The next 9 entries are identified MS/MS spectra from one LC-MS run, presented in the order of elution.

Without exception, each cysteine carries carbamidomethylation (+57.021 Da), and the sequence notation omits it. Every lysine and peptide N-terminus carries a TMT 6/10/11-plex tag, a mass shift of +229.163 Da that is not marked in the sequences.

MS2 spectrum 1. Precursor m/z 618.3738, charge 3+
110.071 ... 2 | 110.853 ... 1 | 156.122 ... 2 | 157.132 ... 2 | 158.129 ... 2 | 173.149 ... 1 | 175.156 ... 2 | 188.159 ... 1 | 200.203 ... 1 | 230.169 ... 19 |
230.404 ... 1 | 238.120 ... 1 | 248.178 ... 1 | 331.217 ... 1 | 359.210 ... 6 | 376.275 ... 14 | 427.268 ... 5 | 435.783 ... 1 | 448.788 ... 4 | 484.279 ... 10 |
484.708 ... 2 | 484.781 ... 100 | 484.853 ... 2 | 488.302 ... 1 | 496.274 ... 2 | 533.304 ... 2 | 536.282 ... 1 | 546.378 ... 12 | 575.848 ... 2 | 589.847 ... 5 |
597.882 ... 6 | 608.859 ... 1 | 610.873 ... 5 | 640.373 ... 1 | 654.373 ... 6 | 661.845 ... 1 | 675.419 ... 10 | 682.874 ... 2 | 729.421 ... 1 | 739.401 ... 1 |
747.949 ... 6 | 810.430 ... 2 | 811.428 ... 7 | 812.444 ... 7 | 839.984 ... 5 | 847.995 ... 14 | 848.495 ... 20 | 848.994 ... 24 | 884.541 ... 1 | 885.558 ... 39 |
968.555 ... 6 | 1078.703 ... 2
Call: EHKDPIEGIK
Confidence: confident, 99%
From protein: Pyruvate dehydrogenase E1 component subunit alpha (pdhA, A0A222EUL2); Species: Qipengyuania flava
Fragment matches:
110.071  immonium H
230.169  tag ion
331.217  a1
359.210  b1
376.275  y1
427.268  b3++
484.781  b4++
496.274  b2
533.304  b5++
546.378  y3
589.847  b6++
654.373  b7++
675.419  y4
682.874  b8++
747.949  y9++
885.558  y6
968.555  b4

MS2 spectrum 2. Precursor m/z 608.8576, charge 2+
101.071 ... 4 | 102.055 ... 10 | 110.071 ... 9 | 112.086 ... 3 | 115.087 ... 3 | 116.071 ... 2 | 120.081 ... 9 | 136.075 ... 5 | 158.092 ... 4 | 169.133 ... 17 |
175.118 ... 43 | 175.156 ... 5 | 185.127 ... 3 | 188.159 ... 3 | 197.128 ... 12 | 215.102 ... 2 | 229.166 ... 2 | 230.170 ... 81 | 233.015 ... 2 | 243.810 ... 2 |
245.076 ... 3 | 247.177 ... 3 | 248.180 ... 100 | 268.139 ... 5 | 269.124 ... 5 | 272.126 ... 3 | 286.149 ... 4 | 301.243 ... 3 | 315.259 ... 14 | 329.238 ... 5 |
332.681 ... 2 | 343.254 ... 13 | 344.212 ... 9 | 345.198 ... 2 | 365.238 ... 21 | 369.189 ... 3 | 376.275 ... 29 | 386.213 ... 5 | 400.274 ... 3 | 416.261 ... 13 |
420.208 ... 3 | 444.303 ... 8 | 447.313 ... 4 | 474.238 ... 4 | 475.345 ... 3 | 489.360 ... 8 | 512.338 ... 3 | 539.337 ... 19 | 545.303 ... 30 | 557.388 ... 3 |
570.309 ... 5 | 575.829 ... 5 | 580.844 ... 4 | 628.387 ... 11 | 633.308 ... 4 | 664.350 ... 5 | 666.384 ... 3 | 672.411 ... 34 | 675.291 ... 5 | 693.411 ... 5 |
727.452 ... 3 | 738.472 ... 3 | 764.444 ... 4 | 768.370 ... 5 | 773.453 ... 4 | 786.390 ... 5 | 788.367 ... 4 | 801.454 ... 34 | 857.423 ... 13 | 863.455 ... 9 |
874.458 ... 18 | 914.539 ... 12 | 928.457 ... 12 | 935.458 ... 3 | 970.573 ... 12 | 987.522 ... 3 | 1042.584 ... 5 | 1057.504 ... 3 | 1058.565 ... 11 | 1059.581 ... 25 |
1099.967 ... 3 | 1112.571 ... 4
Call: ITIDEIQR
Confidence: confident, 99%
From protein: Chromosomal replication initiator protein DnaA (dnaA, A0A3T1CDV2); Species: Qipengyuania flava
Fragment matches:
101.071  immonium Q
102.055  immonium E
112.086  immonium R-NH3
158.092  y1-NH3
175.118  y1
230.170  tag ion
286.149  y2-NH3
315.259  a1
343.254  b1
416.261  y3
444.303  b2
545.303  y4
557.388  b3
672.411  b4
801.454  b5
874.458  y7
914.539  b6

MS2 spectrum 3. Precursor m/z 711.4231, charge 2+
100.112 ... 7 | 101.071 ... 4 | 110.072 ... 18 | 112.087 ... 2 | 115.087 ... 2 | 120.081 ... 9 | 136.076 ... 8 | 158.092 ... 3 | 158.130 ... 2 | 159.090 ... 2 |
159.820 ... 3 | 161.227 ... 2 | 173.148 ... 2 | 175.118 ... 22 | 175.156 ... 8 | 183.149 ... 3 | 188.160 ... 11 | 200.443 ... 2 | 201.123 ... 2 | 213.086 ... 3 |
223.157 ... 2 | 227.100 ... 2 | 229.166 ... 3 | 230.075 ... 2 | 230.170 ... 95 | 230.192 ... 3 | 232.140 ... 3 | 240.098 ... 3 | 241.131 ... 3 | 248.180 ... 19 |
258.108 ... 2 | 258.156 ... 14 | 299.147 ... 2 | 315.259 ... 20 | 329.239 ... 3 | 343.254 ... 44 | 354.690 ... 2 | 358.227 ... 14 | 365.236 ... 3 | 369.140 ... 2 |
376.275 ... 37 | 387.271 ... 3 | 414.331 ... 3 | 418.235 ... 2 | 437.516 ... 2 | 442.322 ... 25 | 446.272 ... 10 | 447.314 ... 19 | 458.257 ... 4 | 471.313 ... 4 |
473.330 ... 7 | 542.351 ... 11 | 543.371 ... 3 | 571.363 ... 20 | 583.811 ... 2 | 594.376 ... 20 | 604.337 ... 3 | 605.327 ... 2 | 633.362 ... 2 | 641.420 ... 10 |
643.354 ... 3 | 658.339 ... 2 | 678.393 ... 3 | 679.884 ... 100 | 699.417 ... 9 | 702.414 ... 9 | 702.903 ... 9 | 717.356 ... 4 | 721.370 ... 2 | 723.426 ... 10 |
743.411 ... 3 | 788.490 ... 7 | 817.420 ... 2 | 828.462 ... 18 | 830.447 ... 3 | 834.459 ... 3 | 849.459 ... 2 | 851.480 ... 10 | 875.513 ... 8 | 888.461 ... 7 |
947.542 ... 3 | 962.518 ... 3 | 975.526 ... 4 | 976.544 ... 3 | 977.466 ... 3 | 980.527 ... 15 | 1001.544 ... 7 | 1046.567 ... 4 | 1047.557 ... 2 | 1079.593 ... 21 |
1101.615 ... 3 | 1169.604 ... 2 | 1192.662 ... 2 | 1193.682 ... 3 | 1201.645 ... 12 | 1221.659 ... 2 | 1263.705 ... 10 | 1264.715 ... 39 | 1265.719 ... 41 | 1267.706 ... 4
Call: IVEQEFAK
Confidence: confident, 99%
Fragment matches:
101.071  immonium Q
120.081  immonium F
230.170  tag ion
315.259  a1
343.254  b1
376.275  y1
414.331  a2
442.322  b2
447.314  y2
543.371  a3
571.363  b3
594.376  y3
699.417  b4
702.414  precursor-H2O++
702.903  precursor-NH3++
723.426  y4
828.462  b5
834.459  y5-NH3
851.480  y5
947.542  a6
962.518  y6-H2O
975.526  b6
980.527  y6
1046.567  b7
1079.593  y7
Apparently also in the isolation window: QLAVFSPEM[+15.9949]R (2+, m/z 711.89): y1 175.118, b2 471.313, b3 542.351, b4 641.420, b5 788.490, b6 875.513, b8 1101.615

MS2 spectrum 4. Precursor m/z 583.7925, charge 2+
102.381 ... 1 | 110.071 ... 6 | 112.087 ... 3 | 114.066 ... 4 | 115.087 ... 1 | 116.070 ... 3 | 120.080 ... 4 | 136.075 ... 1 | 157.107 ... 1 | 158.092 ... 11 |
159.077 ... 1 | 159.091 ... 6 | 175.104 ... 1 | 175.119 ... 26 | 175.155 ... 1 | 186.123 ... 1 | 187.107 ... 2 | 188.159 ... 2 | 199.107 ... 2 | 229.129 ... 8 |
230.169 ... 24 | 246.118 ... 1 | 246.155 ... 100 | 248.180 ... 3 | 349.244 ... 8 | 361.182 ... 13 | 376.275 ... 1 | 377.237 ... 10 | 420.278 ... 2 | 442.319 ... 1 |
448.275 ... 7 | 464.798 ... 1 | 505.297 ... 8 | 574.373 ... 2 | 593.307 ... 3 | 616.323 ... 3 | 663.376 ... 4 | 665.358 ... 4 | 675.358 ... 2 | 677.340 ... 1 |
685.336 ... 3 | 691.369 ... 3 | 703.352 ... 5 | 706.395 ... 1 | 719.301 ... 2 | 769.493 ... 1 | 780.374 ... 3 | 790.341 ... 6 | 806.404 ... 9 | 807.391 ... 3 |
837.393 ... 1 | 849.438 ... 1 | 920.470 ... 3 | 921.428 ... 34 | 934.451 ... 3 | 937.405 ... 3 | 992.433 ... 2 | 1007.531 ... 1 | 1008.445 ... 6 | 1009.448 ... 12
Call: FAGWDDAR
Confidence: confident, 99%
From protein: 2,3,4,5-tetrahydropyridine-2,6-dicarboxylate N-succinyltransferase (dapD, A0A3T1CE20); Species: Qipengyuania flava
Fragment matches:
112.087  immonium R-NH3
120.080  immonium F
157.107  y1-H2O
158.092  y1-NH3
159.091  immonium W
175.119  y1
229.129  y2-NH3
230.169  tag ion
246.155  y2
349.244  a1
361.182  y3
377.237  b1
420.278  a2
448.275  b2
505.297  b3
663.376  a4
691.369  b4
719.301  y6
790.341  y7
806.404  b5
921.428  b6

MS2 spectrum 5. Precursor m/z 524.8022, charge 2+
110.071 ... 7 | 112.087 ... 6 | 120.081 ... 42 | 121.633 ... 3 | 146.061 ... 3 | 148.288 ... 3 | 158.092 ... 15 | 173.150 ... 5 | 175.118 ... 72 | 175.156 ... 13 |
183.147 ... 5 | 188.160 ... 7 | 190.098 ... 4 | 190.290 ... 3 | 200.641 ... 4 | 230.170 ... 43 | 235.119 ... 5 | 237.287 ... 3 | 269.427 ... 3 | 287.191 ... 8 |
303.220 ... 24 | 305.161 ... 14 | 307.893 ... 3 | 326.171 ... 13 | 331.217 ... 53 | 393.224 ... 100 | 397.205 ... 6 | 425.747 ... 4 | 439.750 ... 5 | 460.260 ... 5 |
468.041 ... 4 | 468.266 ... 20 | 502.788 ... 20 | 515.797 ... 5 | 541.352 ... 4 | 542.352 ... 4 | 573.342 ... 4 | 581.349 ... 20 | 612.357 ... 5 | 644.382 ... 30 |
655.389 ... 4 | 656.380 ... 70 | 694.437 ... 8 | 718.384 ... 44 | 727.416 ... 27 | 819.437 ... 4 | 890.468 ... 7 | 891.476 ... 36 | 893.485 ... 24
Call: TPLDAFR
Confidence: probable, 90%
From protein: DNA gyrase subunit A (gyrA, A0A3T1CIX4); Species: Qipengyuania flava
Fragment matches:
112.087  immonium R-NH3
120.081  immonium F
158.092  y1-NH3
175.118  y1
230.170  tag ion
303.220  a1
305.161  y2-NH3
326.171  int(PLD)
331.217  b1
393.224  y3
397.205  int(PLDA)
515.797  precursor-H2O++
541.352  b3
656.380  b4
718.384  y6
727.416  b5

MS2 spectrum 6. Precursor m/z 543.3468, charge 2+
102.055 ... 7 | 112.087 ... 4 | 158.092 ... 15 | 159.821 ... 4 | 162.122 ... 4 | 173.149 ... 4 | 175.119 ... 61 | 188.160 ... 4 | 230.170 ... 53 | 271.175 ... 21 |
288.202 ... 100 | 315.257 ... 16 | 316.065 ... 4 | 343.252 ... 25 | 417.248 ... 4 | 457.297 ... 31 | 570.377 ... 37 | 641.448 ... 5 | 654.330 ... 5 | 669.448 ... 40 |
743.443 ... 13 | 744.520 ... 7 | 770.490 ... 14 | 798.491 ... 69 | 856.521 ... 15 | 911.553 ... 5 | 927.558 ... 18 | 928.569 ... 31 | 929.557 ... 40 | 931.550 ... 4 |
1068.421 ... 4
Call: LNIVEIR
Confidence: confident, 99%
From protein: Small ribosomal subunit protein uS3 (rpsC, A0A222EUZ2); Species: Qipengyuania flava
Fragment matches:
102.055  immonium E
112.087  immonium R-NH3
158.092  y1-NH3
175.119  y1
230.170  tag ion
271.175  y2-NH3
288.202  y2
315.257  a1
343.252  b1
417.248  y3
457.297  b2
570.377  b3
669.448  b4
743.443  y6
798.491  b5

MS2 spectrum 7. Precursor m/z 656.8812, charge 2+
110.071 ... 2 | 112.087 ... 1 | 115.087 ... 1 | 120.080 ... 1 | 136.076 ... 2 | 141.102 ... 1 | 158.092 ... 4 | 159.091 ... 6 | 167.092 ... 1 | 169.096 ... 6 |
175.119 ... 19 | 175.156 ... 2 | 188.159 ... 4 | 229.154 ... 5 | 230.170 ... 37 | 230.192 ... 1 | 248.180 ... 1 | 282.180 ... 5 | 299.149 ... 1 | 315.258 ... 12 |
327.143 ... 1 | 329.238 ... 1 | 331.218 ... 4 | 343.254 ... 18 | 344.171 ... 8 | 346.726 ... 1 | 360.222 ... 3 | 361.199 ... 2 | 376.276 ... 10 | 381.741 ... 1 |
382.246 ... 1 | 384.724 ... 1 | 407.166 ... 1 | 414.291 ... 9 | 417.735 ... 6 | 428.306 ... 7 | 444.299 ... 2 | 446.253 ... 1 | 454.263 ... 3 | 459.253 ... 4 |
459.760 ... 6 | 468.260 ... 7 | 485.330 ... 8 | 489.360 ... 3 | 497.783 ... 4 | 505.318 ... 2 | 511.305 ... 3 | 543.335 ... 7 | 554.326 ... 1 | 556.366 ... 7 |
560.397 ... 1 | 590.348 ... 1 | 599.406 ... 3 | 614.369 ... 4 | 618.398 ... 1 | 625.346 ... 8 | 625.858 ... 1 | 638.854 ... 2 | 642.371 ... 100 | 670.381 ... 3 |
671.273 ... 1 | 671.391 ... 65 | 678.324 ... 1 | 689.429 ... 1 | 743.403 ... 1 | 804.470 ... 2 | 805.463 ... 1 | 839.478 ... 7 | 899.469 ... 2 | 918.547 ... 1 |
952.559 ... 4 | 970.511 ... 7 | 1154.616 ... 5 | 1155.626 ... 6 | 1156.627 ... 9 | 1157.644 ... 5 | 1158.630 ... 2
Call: IAAADPALWR
Confidence: confident, 99%
From protein: Protein translocase subunit SecA (secA, A0A5P6NC11); Species: Qipengyuania flava
Fragment matches:
112.087  immonium R-NH3
141.102  int(PA-CO)
158.092  y1-NH3
159.091  immonium W
169.096  int(PA)
175.119  y1
230.170  tag ion
282.180  int(PAL)
315.258  a1
343.254  b1
344.171  y2-NH3
361.199  y2
414.291  b2
468.260  int(PALW)
485.330  b3
556.366  b4
625.346  y5-NH3
642.371  y5
671.391  b5
839.478  b7
899.469  y8
952.559  b8
970.511  y9

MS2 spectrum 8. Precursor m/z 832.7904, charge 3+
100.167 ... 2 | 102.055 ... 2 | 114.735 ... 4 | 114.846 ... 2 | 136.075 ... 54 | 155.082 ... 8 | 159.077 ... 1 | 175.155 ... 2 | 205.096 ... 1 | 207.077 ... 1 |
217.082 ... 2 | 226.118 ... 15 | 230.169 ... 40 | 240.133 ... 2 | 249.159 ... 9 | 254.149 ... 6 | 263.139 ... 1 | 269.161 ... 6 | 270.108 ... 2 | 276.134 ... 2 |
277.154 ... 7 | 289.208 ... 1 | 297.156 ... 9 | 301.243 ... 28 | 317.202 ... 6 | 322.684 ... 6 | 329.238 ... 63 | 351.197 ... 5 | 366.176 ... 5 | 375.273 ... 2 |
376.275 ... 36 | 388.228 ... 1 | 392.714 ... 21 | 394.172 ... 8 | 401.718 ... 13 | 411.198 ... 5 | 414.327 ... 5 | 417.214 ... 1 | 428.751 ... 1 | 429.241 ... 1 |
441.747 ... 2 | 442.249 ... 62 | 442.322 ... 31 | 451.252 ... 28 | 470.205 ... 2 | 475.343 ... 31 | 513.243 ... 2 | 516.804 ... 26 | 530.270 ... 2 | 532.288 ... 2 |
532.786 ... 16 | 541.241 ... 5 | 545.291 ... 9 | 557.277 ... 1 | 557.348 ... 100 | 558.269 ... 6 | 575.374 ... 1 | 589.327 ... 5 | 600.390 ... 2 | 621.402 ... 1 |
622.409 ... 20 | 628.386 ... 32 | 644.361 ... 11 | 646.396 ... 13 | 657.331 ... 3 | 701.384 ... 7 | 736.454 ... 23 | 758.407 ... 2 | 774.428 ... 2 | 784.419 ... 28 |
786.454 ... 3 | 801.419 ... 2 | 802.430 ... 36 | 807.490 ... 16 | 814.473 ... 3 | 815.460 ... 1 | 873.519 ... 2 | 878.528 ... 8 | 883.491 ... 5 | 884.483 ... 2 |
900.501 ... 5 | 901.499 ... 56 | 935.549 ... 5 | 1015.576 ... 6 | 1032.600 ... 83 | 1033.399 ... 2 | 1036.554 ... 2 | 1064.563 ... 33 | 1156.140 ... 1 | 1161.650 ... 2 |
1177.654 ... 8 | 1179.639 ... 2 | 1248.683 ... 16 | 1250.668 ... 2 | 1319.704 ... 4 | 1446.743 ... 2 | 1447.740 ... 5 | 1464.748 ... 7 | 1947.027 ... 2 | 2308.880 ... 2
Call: SPMVGTVYLASEPGAANFVK
Confidence: confident, 99%
From protein: Biotin carboxyl carrier protein of acetyl-CoA carboxylase (D0Y83_08320, A0A222EVZ6); Species: Qipengyuania flava
Fragment matches:
102.055  immonium E
136.075  immonium Y
155.082  int(PG)
159.077  int(GT)
217.082  int(SE)
226.118  int(PGA)
230.169  tag ion
249.159  int(YL-CO)
263.139  int(VY)
277.154  int(YL)
289.208  a1
297.156  int(PGAA)
317.202  b1
376.275  y1
411.198  int(PGAAN)
475.343  y2
516.804  y8++
545.291  b3
558.269  int(PGAANF)
622.409  y3
644.361  b4
701.384  b5
736.454  y4
784.419  b6-H2O
802.430  b6
807.490  y5
878.528  y6
883.491  b7-H2O
901.499  b7
935.549  y7
1015.576  y8-NH3
1032.600  y8
1064.563  b8
1161.650  y9
1177.654  b9
1248.683  b10
1319.704  y11
1446.743  b12-H2O
1464.748  b12

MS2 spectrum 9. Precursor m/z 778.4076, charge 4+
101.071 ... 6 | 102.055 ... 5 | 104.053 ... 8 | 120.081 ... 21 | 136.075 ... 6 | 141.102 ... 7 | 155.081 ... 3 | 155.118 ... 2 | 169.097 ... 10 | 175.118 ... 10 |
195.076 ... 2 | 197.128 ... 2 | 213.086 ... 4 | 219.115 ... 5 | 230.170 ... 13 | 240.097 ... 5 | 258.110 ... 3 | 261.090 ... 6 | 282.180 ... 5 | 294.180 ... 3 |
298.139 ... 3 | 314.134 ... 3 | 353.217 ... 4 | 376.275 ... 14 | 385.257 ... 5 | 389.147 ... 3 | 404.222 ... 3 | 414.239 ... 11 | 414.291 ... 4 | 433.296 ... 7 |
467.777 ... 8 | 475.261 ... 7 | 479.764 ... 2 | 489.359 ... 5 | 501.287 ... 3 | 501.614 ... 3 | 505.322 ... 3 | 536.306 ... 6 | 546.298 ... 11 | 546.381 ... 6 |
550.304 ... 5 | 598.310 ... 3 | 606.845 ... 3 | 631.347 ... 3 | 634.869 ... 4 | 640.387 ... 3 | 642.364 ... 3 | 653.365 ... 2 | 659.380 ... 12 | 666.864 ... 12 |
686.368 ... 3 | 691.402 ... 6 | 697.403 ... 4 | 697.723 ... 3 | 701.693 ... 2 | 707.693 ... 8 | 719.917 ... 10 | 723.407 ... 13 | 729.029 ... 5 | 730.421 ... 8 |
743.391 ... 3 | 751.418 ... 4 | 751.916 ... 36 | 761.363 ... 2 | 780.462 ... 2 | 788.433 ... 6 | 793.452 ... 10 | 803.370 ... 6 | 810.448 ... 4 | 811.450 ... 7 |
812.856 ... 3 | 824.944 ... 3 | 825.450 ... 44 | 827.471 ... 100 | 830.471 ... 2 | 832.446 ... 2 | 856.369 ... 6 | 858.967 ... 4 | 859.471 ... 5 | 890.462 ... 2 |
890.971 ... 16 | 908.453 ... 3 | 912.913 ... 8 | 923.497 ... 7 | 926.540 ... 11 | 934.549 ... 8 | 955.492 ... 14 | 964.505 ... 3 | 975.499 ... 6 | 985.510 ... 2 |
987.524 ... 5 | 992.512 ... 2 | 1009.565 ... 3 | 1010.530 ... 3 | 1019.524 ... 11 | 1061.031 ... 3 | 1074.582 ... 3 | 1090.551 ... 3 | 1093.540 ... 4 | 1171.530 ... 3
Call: M[+15.9949]AEKPETALGFMEQM[+15.9949]VPALAATQR
Confidence: confident, 99%
Fragment matches:
101.071  immonium Q
102.055  immonium E
104.053  immonium M
120.081  immonium F
141.102  int(PA-CO)
169.097  int(PA)
175.118  y1
197.128  int(VP)
230.170  tag ion
240.097  int(EQ-H2O)
258.110  int(EQ)
261.090  int(ME)
282.180  int(PAL)
353.217  int(PALA)
389.147  int(MEQ)
404.222  y3
414.239  y8++
467.777  b4++
475.261  y4
546.298  y5
631.347  b7++
659.380  y6
666.864  b8++
723.407  b9++
730.421  y7
751.916  b10++
810.448  y8-NH3
825.450  b11++
827.471  y8
890.971  b12++
926.540  y9
934.549  b4
955.492  b13++
1019.524  b14++

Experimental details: The sample was obtained from Qipengyuania flava. Sample conditions: strain: 21-3; genome: CP032228; material: cells; genotype: wild type; medium: 2216E marine broth in artificial seawater. Digestion: trypsin. Run on Q Exactive Plus, fragmented with HCD.